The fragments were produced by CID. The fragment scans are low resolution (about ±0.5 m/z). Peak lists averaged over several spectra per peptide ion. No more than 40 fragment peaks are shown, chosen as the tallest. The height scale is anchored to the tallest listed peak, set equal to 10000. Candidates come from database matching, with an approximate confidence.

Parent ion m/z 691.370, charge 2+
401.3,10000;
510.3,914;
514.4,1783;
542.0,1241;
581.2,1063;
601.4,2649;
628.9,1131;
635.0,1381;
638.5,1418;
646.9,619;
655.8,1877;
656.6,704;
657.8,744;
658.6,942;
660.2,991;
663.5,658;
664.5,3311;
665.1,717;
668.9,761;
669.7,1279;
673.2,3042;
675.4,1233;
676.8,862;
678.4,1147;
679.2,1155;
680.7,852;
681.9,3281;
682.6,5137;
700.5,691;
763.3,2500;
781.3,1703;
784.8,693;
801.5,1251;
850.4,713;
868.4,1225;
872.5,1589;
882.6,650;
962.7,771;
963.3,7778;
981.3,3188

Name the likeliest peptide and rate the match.
Q[Gln->pyro-Glu]STPIATVSLPER
Match confidence: near certain, 99%

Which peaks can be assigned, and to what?
401.3 → y3
510.3 → b5
514.4 → y4
542.0 → y10²⁺
581.2 → b6
601.4 → y5
682.6 → precursor-H2O²⁺
700.5 → y6
763.3 → b8-H2O
781.3 → b8
801.5 → y7
850.4 → b9-H2O
868.4 → b9
872.5 → y8
981.3 → b10

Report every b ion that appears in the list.
b5, b6, b8, b9 and b10.